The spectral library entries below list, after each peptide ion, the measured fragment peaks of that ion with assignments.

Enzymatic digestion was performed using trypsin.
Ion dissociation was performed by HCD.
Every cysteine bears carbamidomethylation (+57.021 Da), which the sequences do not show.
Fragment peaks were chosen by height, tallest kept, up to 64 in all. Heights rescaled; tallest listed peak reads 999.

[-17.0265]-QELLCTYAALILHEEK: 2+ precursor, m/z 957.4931
262.088	171	internal CT
267.110	163	internal HE
301.116	244	?
302.154	208	?
303.153	129	?
354.167	994	b3
355.162	118	?
387.203	179	internal LLC
397.174	209	?
414.200	334	?
431.249	194	?
439.257	451	a4
467.251	999	b4
527.291	164	?
528.286	125	?
542.258	858	y4
627.273	165	b5
638.379	132	?
655.340	695	y5
656.358	311	?
768.425	374	y6
800.635	124	?
873.383	127	b7-H2O
881.512	263	y7
939.508	198	?
940.491	375	?
941.508	168	?
952.560	626	y8
960.023	118	?
962.445	187	?
1023.582	688	y9
1086.861	124	?
1186.642	742	y10
1287.685	696	y11
1289.677	181	?
1447.729	515	y12
1829.085	134	?
Confidence in the match: firm

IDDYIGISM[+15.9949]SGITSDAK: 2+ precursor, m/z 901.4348
174.162	87	?
183.114	97	?
201.124	121	a2
218.152	117	y2
229.119	151	b2
249.161	197	?
251.102	155	internal DY-CO
253.792	110	?
279.099	197	internal DY
344.146	999	b3
394.126	334	internal DDY
413.240	107	?
420.211	117	y4
461.201	182	?
462.190	99	?
479.213	685	a4
489.201	98	b4-H2O
507.207	469	b4
521.259	276	y5
536.230	97	?
564.227	129	?
592.294	129	?
677.318	139	b6
884.495	171	?
885.481	126	?
925.432	165	y9
948.462	451	y10-CH4SO
1012.470	661	y10
1118.578	550	y12-CH4SO
1125.546	138	y11
1141.909	109	?
1182.570	975	y12
1184.563	206	?
1231.655	190	y13-CH4SO
1295.641	120	y13
1296.671	110	?
Confidence in the match: firm

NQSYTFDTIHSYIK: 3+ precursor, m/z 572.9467
159.092	130	?
166.062	102	?
173.129	151	?
175.119	184	?
183.150	452	?
185.166	148	?
187.144	254	?
197.104	189	?
200.140	143	?
201.124	131	?
209.056	188	?
211.145	275	?
212.119	625	?
215.140	204	?
216.099	100	?
221.129	267	?
223.108	618	?
226.082	308	b2-NH3
229.156	95	?
235.120	319	?
237.124	107	?
240.113	105	?
243.109	257	b2
251.103	205	?
257.140	106	?
260.197	166	y2
263.104	144	?
265.119	104	?
283.145	291	?
284.157	151	?
285.135	177	?
294.183	94	?
296.088	125	?
312.157	318	?
334.141	95	?
355.139	335	?
357.213	111	?
367.198	214	?
400.164	116	?
466.237	489	?
468.227	133	?
478.229	108	?
488.762	124	y8++
497.217	132	?
501.250	140	?
510.296	202	y4
528.225	109	?
535.249	382	?
537.250	147	?
554.276	264	?
555.268	249	?
562.294	212	y9++
589.332	157	?
612.816	195	y10++
647.354	349	y5
697.327	96	?
721.328	999	?
760.441	134	y6
834.408	293	?
861.484	157	y7
931.465	584	?
976.512	310	y8
1123.584	256	y9
1224.619	182	y10
Confidence in the match: firm

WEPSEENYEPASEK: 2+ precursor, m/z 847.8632
159.093	98	immonium W
159.936	79	?
170.060	115	?
171.114	178	?
174.435	78	?
185.093	165	internal PS
210.026	130	?
216.102	441	?
225.103	177	?
237.135	138	?
270.180	109	?
271.108	132	?
288.135	274	a2
296.126	96	internal EPS-H2O
299.104	202	?
314.136	114	internal EPS
316.131	296	b2
443.175	163	?
531.278	999	y5
557.227	112	internal PSEEN
654.894	93	?
660.316	143	y6
681.300	89	y12-H2O++
690.305	814	y12++
823.393	189	y7
832.318	97	?
851.715	91	?
937.427	213	y8
1050.526	140	?
1066.476	110	y9
1067.474	112	y9 iso1
1195.520	221	y10
1282.534	420	y11
1292.487	113	?
1379.605	815	y12
1380.578	418	?
Confidence in the match: firm

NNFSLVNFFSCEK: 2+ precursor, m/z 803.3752
169.134	279	?
175.120	108	?
184.072	150	?
199.181	94	?
200.140	196	?
205.098	102	?
212.067	224	b2-NH3
223.108	109	?
228.135	205	?
229.094	616	b2
230.076	100	?
234.123	125	?
258.145	189	y2-H2O
262.120	170	?
272.161	95	?
275.172	144	?
285.157	237	?
292.166	110	?
311.172	154	?
344.129	180	?
352.169	132	?
359.127	139	?
375.205	169	?
376.161	286	b3
385.171	95	?
386.205	200	?
404.213	106	?
415.202	99	?
416.209	99	?
436.190	145	y3
443.195	268	?
444.211	91	?
446.175	162	b4-NH3
458.237	100	?
495.255	113	?
513.268	999	?
517.299	234	?
523.215	310	y4
544.310	137	?
556.281	93	?
606.261	86	?
630.385	139	?
635.291	95	?
670.293	217	y5
734.356	220	?
777.448	131	?
817.358	217	y6
847.430	137	?
891.497	500	?
931.399	427	y7
962.497	99	?
990.562	150	?
1030.474	421	y8
1076.519	267	?
1087.601	412	?
1088.621	266	?
1143.545	195	y9
1205.562	95	?
1206.568	122	?
1207.588	205	?
1230.574	442	y10
1319.590	216	?
1320.628	184	?
1377.671	135	y11
Confidence in the match: firm

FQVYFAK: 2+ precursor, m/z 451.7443
101.071	33	immonium Q
102.055	15	?
103.054	14	?
110.072	85	?
120.081	999	immonium F
129.103	128	y1-H2O
130.066	16	?
130.087	66	y1-NH3
131.049	17	?
136.076	115	immonium Y
144.084	12	?
147.113	140	y1
159.092	21	?
165.103	203	?
173.129	13	?
175.120	64	?
183.113	14	?
186.092	14	?
191.119	57	internal FA-CO
197.129	14	?
199.181	33	?
200.140	29	y2-H2O
201.124	26	y2-NH3
218.150	106	y2
219.113	15	internal FA
228.136	15	internal QV
233.167	15	?
234.123	41	?
235.145	28	internal VY-CO
242.083	32	?
243.135	13	?
249.099	13	?
249.161	22	?
251.151	13	?
253.092	13	?
259.108	45	b2-NH3
263.140	58	internal VY
276.135	90	b2
278.154	15	?
283.144	21	internal YF-CO
288.205	70	?
298.188	19	?
310.157	49	?
311.140	24	internal YF
365.220	105	y3
369.202	27	?
374.175	15	?
395.225	14	?
410.206	49	internal VYF
435.220	20	?
443.250	18	?
528.283	78	y4
589.354	17	?
591.307	14	?
627.352	134	y5
642.376	94	?
643.221	14	?
677.334	43	?
683.365	27	?
738.385	92	y6-NH3
755.407	44	y6
789.449	22	?
790.417	15	?
799.432	41	?
Confidence in the match: firm